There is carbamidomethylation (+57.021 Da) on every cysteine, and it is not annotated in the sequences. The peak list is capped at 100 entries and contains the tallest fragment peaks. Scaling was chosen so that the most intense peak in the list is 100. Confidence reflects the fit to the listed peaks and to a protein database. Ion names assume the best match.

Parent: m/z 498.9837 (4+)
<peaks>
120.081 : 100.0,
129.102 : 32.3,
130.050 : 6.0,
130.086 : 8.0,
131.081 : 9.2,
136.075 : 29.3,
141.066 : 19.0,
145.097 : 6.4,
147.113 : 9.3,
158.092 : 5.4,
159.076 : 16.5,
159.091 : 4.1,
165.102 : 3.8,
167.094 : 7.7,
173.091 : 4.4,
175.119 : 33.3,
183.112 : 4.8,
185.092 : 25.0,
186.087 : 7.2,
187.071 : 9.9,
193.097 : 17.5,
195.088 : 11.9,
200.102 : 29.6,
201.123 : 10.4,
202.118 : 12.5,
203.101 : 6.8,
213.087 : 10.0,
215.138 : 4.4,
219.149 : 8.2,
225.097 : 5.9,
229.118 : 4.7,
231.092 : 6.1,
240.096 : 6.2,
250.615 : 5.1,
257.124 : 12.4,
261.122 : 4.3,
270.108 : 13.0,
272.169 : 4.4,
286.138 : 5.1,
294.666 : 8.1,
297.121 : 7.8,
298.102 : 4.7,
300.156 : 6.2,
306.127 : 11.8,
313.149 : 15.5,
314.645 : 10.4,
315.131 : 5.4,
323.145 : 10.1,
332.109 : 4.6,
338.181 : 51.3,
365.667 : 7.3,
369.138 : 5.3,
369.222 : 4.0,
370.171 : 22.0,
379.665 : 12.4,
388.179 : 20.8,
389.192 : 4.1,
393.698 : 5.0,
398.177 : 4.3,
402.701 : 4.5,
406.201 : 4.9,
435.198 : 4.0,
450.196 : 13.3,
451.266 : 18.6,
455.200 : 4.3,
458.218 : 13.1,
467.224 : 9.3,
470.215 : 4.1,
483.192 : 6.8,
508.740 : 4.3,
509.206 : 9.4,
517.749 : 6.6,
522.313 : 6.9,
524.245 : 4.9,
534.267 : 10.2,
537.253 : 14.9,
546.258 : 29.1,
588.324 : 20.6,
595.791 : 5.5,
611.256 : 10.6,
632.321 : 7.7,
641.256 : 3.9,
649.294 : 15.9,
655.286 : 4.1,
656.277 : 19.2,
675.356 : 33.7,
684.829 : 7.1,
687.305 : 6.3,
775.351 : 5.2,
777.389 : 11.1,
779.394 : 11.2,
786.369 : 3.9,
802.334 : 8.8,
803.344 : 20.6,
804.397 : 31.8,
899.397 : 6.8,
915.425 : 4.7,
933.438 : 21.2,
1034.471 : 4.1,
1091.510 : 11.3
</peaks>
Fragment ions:
175.119,y1 +R
338.181,y2 +Y
451.266,y3 +I
588.324,y4 +H
294.666,y4²⁺
675.356,y5 +S
804.397,y6 +E
402.701,y6²⁺
933.438,y7 +E
467.224,y7²⁺
517.749,y8²⁺ +T
1091.510,y9 +G
546.258,y9²⁺
595.791,y10²⁺ +V
187.071,b2 +GE
509.206,b5 +GHQ
656.277,b6 +F
803.344,b7 +F
158.092,y1-NH3
393.698,y6-H2O²⁺
915.425,y7-H2O
458.218,y7-H2O²⁺
508.740,y8-H2O²⁺
537.253,y9-H2O²⁺
159.076,a2
775.351,a7
167.094,internal GH-CO
195.088,internal GH
225.097,internal SH
323.145,internal GHQ
470.215,internal GHQF
120.081,F immonium
136.075,Y immonium
Match: GEGHQFFVGTEESHIYR [99%]
Modified residues: none | Molecular formula: C89H125N25O28 | Calculated mass: 1991.9126 Da | Intensity explained: 49% | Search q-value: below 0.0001 | Species: Mus musculus | Neutral mass: 1991.906 Da
Looks chimeric with: KSEDFIKDVEMR/3 at m/z 499.58, with y3 435.198, y4 534.267, y5 649.294, y6 777.389

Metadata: Sampled organism(s): Mus musculus. Experimental condition: material: male germ cells; time: round spermatids; fraction: fraction 1. Protease used: trypsin. Acquired on Q Exactive HF with HCD.